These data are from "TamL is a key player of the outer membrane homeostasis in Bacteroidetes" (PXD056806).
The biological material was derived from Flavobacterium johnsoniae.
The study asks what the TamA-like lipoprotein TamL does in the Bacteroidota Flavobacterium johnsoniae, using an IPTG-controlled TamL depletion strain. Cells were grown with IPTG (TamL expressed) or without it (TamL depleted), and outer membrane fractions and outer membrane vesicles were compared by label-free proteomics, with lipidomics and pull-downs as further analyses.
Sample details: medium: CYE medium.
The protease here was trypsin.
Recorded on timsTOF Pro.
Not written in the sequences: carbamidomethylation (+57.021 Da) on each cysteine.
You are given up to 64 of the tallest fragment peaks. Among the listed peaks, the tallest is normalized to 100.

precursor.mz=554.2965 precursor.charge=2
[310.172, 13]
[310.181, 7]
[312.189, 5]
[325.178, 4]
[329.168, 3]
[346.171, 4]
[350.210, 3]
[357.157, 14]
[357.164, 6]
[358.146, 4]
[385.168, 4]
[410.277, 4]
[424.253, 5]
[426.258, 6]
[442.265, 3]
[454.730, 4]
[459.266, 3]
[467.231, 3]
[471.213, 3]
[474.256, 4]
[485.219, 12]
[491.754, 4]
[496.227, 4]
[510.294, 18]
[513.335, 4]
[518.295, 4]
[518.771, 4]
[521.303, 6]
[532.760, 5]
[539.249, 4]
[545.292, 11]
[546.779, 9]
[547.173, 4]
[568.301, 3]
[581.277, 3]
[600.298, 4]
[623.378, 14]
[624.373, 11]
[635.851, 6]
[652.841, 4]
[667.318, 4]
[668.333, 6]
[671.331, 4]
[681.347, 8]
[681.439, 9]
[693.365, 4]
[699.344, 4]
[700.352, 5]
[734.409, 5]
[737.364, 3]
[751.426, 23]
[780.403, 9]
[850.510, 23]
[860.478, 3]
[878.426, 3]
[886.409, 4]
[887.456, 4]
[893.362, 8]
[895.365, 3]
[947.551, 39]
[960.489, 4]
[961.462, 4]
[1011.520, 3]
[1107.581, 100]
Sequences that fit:
1. CPVQITVYK (99%)
Modifications: only the fixed ones; Elemental formula: C50H82N12O14S; Theoretical neutral mass: 1106.5794 Da; Precursor mass error: -0.9 ppm; Intensity explained: 60%; Cleavages seen: 8 of 8; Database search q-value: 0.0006; Species: Flavobacterium johnsoniae; Neutral mass: 1106.578 Da; Termini: one end was not made by the enzyme; Order not fixed by the main ion series: none
Peak identities:
310.172,y2
312.189,y5^2
329.168,a3
357.157,b3
442.265,int. VQIT
485.219,b4
510.294,y4
545.292,precursor-18^2
581.277,b5-17
623.378,y5
681.347,b6-18
699.344,b6
734.409,y6-17
751.426,y6
780.403,b7-18
850.510,y7
947.551,y8
961.462,b8
1107.581,precursor